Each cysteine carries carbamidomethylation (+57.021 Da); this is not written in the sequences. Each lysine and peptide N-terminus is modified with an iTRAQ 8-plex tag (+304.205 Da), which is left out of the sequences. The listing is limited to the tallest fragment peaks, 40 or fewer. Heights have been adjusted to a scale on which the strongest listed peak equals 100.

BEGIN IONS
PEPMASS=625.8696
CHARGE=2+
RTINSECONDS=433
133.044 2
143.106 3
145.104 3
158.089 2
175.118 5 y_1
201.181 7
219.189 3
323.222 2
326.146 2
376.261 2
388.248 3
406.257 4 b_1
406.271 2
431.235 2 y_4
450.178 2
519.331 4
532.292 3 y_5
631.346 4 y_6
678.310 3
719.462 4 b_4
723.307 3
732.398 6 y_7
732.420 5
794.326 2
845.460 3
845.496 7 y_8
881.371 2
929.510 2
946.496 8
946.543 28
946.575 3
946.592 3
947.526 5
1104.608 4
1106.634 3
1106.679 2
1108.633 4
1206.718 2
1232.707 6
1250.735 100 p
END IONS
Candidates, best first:
- TITVTAQGR (confidence 0.90)
Mods: only the fixed ones; Formula: C46[13C]7H95N16[15N]O17; Theoretical neutral mass: 1249.7297 Da; Share of listed intensity explained: 51%; Backbone bonds with an ion: 6 of 8; Precursor neutral mass: 1249.725 Da; Residues the ladder does not order: A6-G8

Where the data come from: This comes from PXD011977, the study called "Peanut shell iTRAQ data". The sample was obtained from Arachis hypogaea. Experimental condition: run type: fraction series; material: shell; extract: high-pH reversed-phase peptide fraction; itraq channels: mixed treatment conditions. Protease: trypsin. MS used: TripleTOF 5600.